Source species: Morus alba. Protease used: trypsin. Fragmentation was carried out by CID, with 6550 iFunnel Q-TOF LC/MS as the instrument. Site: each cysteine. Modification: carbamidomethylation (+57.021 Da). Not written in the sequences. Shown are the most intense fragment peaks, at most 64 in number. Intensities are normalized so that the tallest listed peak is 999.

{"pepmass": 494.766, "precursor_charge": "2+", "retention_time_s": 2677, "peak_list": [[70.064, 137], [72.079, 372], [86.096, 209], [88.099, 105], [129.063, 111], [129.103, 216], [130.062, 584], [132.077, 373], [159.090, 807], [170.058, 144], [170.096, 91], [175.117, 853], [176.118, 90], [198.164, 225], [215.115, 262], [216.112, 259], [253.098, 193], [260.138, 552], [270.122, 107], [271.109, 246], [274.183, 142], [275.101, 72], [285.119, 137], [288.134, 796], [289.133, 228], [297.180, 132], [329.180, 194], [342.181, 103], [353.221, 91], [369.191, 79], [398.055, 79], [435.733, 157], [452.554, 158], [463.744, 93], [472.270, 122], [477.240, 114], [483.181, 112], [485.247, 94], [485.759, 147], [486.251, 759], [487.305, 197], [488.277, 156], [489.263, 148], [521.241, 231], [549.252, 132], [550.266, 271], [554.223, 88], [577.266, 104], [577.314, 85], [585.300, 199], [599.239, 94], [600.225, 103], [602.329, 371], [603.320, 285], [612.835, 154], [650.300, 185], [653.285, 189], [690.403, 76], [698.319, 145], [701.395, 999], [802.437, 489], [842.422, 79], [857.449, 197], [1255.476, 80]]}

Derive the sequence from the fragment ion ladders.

For precursor m/z 494.766 and charge 2+: neutral mass 987.517 Da.

The y ions, taken from the C-terminus, build up from water plus a proton (19.018):
y1 175.117: +156.099 = R
y2 274.183: +99.066 = V
y4 487.305: +213.122 = a gap, perhaps G + R, or N + V
y5 602.329: +115.024 = D
y6 701.395: +99.066 = V
y7 802.437: +101.042 = T
From the last y ion up to MH+: 186.09 = W

Sequence with mass gaps: WTVD{213.122}VR.

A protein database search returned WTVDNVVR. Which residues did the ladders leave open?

213.122 Da is NV, whose residues add up to 213.111.
Whole peptide: calculated 987.514 Da, measured 987.517.

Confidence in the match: 99%
Fragment assignments: 701.395 [y6]; 175.117 [y1]; 159.090 [W immonium]; 288.134 [b2]; 486.251 [precursor-NH3(2+)]; 260.138 [a2]; 802.437 [y7]; 72.079 [V immonium]; 602.329 [y5]; 585.300 [y5-NH3]; 487.305 [y4]; 485.759 [precursor-H2O(2+)]; 698.319 [b6-NH3]; 274.183 [y2]; 270.122 [b2-H2O]; 599.239 [b5-NH3]; 176.118 [y1 iso1]; 369.191 [b3-H2O]